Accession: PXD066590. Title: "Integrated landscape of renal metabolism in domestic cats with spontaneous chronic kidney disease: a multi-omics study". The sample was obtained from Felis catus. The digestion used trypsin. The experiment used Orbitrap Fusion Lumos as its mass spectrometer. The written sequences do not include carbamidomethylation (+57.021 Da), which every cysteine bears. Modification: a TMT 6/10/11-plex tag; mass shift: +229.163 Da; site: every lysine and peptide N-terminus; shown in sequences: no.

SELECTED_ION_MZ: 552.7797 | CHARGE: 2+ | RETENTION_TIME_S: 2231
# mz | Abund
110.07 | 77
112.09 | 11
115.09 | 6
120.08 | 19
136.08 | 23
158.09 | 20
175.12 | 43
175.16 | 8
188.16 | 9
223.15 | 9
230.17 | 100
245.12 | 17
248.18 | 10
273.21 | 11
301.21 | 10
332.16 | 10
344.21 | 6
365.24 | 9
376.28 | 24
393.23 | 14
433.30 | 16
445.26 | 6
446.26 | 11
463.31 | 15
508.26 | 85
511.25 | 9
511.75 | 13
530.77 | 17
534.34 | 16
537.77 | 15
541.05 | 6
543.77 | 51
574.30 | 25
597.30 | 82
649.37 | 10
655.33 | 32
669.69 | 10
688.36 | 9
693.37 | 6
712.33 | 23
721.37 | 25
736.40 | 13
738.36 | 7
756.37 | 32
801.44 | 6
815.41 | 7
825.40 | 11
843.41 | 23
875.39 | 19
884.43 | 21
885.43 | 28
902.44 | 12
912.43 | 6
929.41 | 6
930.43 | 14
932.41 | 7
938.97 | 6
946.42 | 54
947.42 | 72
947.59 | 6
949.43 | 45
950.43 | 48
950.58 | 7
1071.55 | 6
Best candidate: YDFTSSR - confident
Mods: only the fixed ones
Error: -0.2 ppm
Explained intensity: 46%
Cleavages seen: 6 of 6
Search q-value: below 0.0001
Taxon: Felis catus
Order not fixed by the main ion series: none
Annotated peaks: 230.17: tag ion | 508.26: b2 | 597.30: y5 | 543.77: precursor-H2O++ | 175.12: y1 | 756.37: b4 | 655.33: b3 | 843.41: b5 | 712.33: y6 | 136.08: immonium Y | 158.09: y1-NH3 | 120.08: immonium F | 245.12: y2-NH3 | 393.23: b1 | 825.40: b5-H2O | 112.09: immonium R-NH3 | 332.16: y3-NH3 | 365.24: a1 | 815.41: a5 | 738.36: b4-H2O | 912.43: b6-H2O